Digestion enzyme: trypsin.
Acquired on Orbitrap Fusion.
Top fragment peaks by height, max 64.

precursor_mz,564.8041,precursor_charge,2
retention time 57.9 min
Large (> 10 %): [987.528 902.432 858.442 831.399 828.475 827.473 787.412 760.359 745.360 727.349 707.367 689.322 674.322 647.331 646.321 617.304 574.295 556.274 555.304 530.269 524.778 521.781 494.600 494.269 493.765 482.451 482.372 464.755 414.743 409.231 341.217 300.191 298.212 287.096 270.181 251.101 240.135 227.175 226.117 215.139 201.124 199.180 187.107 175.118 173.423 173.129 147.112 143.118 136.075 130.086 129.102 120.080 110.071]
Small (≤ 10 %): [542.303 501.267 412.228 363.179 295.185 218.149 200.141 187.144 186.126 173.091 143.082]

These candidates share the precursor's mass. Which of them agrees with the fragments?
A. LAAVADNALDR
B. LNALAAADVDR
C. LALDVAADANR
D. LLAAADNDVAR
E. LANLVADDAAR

The answer is D, LLAAADNDVAR. b and y ions that find a matching peak: 1 for A, 2 for B, 4 for C, 8 for D and 1 for E.

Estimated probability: 99%
Explained peaks: y1 (175.12) | y5 (574.30) | y6 (689.32) | y7 (760.36) | y8 (831.40) | y9 (902.43) | b2 (227.18) | b3 (298.21) | a2 (199.18)